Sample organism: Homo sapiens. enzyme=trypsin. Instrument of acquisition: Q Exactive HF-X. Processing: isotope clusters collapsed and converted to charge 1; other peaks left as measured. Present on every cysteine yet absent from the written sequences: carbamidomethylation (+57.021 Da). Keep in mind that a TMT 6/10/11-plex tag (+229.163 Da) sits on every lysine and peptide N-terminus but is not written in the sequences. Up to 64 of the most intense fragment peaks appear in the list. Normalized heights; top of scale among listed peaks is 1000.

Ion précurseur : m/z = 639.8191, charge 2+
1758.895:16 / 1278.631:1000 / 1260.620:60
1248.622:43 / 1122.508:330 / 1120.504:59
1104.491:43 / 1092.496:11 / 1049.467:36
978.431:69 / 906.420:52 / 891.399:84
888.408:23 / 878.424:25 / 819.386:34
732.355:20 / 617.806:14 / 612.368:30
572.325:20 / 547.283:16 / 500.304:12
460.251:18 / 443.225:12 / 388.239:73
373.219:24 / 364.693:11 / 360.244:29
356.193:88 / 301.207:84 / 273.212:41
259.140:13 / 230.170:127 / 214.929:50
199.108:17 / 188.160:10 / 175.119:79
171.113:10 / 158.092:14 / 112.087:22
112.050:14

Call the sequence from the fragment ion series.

Precursor record: m/z 639.8191 | charge 2+ | neutral mass 1277.624 Da.

y series (read from the C-terminus; start 19.018, water plus a proton):
y1 175.119: +156.101 = R
y3 373.219: +198.100 = perhaps P + T (order unknown)
y4 460.251: +87.032 = S
y5 547.283: +87.032 = S
y? 891.399: +344.116 = a gap that this step does not resolve
y? 978.431: +87.032 = S
Subtract the last y ion from the whole peptide (MH+): 300.20 = A with the terminal +229.16

Series: b; read from: N-terminus; start: a proton (1.007):
b1 301.207: +300.200 = A with the terminal +229.16
b2 388.239: +87.032 = S
b4 572.325: +184.086 = perhaps P + S (order unknown)
b5 732.355: +160.030 = C(+57.02)
b6 819.386: +87.031 = S
b7 906.420: +87.034 = S
Gap between the last b ion and the whole peptide (MH+, less water): 354.20 = a gap that this step does not resolve

Sequence with mass gaps: AS{184.086}CSS{198.100}R.

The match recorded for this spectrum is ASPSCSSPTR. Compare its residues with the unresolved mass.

184.086 = PS (calculated 184.085)
198.100 = PT (calculated 198.100)
Peptide mass: 1277.624 Da (calculated).

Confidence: 0.99
Assignments: 112.087 = immonium R-NH3 | 158.092 = y1-NH3 | 175.119 = y1 | 230.170 = cleaved tag | 259.140 = y2-NH3 | 273.212 = a1 | 301.207 = b1 | 356.193 = y3-NH3 | 360.244 = a2 | 373.219 = y3 | 388.239 = b2 | 443.225 = y4-NH3 | 460.251 = y4 | 547.283 = y5 | 572.325 = b4 | 732.355 = b5 | 819.386 = b6 | 878.424 = a7 | 888.408 = b7-H2O | 891.399 = y8 | 906.420 = b7 | 978.431 = y9 | 1278.631 = p